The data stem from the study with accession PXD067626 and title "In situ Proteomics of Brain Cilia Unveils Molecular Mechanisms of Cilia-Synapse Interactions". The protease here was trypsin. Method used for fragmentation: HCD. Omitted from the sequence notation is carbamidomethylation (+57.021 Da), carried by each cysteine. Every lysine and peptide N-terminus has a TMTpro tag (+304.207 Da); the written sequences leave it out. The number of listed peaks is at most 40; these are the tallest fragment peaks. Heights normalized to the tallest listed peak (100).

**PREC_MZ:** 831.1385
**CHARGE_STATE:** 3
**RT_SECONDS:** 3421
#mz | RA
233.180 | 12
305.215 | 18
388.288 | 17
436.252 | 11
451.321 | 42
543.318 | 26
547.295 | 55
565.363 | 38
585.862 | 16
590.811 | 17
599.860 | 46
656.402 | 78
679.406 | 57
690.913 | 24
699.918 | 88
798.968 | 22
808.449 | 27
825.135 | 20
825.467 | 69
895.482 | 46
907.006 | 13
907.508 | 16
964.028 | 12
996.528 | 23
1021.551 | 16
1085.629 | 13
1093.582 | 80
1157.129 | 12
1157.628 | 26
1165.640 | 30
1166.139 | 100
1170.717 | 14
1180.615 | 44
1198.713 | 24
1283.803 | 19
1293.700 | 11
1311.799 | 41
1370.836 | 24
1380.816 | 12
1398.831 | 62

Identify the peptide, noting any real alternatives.
PSRPELTILSPTSENNK
Reliability: 99%

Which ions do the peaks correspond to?
cleaved tag	305.215
b5++	436.252
y1	451.321
b7++	543.318
y7++	547.295
y2	565.363
y8++	590.811
b8++	599.860
b9++	656.402
y3	679.406
b10-H2O++	690.913
b10++	699.918
b12++	798.968
y4	808.449
precursor-H2O+++	825.135
precursor-NH3+++	825.467
y5	895.482
b14++	907.006
b14++ M+1	907.508
b15++	964.028
y6	996.528
b7	1085.629
y7	1093.582
a8	1170.717
y8	1180.615
b8	1198.713
a9	1283.803
y9	1293.700
b9	1311.799
a10	1370.836
b10-H2O	1380.816
b10	1398.831

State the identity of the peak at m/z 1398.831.
m/z 1398.831 = b10; the first 10 residues (PSRPELTILS), charge 1+.